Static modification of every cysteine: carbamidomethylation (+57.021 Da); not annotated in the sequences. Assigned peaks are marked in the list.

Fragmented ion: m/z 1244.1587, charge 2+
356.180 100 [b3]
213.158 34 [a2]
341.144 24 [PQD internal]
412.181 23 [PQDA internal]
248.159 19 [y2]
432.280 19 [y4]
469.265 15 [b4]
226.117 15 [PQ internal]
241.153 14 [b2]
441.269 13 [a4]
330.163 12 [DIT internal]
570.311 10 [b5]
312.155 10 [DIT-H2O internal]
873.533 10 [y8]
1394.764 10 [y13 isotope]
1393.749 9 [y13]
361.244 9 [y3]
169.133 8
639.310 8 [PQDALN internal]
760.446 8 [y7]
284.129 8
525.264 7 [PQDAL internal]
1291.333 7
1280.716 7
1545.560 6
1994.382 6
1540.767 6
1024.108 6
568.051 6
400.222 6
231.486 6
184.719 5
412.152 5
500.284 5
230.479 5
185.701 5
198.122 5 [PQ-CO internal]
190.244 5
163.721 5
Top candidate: (+26)-TLDITPQDALNGTTFLNTIALTK (toss-up)
Measured neutral mass: 2486.303 Da

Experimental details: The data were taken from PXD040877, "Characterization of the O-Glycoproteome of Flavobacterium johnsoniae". The sample comes from Flavobacterium johnsoniae UW101. The sample: strain: UW101; material: soluble fraction; extract: SDS-PAGE gel bands, trypsin digest. The protease used was trypsin. What were the spectra measured on? Orbitrap Fusion Lumos.